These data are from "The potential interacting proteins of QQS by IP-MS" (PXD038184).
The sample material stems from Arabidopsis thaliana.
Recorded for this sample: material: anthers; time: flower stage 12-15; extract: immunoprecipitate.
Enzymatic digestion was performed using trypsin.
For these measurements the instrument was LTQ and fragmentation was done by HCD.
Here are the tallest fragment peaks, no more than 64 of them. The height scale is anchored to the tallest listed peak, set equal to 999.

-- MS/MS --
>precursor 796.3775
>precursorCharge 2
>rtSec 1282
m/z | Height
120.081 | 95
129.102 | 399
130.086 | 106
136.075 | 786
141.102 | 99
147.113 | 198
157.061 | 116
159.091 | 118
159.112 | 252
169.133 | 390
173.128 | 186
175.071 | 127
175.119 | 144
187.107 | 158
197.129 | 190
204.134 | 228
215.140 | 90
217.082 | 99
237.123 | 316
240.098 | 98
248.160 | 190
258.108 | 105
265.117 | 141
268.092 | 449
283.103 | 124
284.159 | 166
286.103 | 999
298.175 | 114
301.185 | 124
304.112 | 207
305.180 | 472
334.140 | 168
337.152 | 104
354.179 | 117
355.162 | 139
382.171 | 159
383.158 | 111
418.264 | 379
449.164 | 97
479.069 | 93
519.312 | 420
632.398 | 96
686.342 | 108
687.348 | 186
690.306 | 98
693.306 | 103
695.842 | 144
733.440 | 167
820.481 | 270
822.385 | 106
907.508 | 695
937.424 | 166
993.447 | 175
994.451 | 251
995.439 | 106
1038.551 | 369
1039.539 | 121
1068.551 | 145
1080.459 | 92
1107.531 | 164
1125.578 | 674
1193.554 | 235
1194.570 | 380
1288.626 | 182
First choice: no peptide assigned